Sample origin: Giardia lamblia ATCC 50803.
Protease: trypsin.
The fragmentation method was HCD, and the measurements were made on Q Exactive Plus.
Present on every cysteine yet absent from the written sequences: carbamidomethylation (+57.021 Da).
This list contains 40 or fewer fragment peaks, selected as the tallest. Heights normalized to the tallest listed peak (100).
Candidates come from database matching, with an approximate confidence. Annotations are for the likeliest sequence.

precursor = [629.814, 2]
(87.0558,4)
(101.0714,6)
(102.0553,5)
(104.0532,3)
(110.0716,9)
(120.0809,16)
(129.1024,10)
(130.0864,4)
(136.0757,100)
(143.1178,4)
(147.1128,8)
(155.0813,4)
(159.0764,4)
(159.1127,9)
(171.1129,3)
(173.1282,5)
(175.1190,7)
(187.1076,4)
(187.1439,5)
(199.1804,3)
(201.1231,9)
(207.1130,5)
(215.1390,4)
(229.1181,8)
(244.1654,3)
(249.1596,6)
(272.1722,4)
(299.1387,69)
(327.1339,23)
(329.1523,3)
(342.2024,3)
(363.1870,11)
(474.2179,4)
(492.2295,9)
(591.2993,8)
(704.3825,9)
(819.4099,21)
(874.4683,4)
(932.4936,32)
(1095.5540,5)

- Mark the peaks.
  147.11 y1 +K; 363.19 y3 +SE; 492.23 y4 +E; 591.30 y5 +V; 704.38 y6 +L; 819.41 y7 +D; 932.49 y8 +I; 1095.55 y9 +Y; 327.13 b2 +YY; 129.10 y1-H2O; 130.09 y1-NH3; 474.22 y4-H2O; 299.14 a2; 201.12 internal-ID-CO; 229.12 internal-ID; 342.20 internal-IDL; 102.06 imm E; 136.08 imm Y

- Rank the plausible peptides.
  YYIDLVESEK
Conf.: firm, 99%

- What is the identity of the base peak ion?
  Assignment for m/z 136.0757: imm Y, i.e. the immonium ion of tyrosine.

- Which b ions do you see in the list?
  b2.

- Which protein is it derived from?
  Ribosomal protein L7 (GL50803_0019436, A8BRY6, Giardia intestinalis), residues 49 to 58.